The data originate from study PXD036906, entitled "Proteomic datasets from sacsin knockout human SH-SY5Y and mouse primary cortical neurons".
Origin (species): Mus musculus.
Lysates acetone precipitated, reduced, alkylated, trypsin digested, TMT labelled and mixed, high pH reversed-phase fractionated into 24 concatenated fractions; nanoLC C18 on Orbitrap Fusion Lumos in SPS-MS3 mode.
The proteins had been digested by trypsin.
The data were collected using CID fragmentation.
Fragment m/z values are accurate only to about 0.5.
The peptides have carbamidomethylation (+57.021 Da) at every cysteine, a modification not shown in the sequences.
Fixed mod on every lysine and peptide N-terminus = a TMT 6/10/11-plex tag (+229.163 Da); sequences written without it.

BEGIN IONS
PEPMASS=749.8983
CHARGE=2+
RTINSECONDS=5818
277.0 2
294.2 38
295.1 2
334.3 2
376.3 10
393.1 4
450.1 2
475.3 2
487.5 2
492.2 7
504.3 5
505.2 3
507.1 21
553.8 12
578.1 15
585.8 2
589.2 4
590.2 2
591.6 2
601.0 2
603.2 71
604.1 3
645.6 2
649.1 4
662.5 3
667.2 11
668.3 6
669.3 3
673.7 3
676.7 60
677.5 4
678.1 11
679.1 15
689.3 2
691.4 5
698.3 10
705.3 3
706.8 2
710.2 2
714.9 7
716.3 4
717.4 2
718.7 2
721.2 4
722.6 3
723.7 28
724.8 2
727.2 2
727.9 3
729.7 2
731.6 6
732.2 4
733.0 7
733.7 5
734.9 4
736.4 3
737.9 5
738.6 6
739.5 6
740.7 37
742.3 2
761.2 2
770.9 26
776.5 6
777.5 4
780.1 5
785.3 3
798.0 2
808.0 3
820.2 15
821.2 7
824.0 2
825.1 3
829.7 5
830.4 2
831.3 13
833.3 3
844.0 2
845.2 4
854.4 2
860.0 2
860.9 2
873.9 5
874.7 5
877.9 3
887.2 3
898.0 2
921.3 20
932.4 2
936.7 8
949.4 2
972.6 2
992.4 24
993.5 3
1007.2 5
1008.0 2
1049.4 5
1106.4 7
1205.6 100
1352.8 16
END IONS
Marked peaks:
ion	m/z
b10	1205.6
y2	294.2
p-H2O²⁺	740.7
b7	992.4
y5	507.1
b6	921.3
b11	1352.8
b5	820.2
y6	578.1
y7	679.1
b3	678.1
b2	492.2
b8	1049.4
a4	721.2
b7 iso1	993.5
y2-NH3	277.0
y4	450.1
Candidate: YVWAATAGGVFQ - 0.99
Modified residues: only the fixed ones
Monoisotopic mass: 1497.7819 Da
Share of listed intensity explained: 40%
Bond coverage: 8 of 11
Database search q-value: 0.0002
From protein: Profilin-2 (Pfn2, Q9JJV2)
Location: 30-41
Organism: Mus musculus
Peptide ends: one end was not made by the enzyme
Order taken from the database: Y1-V2, G9-V10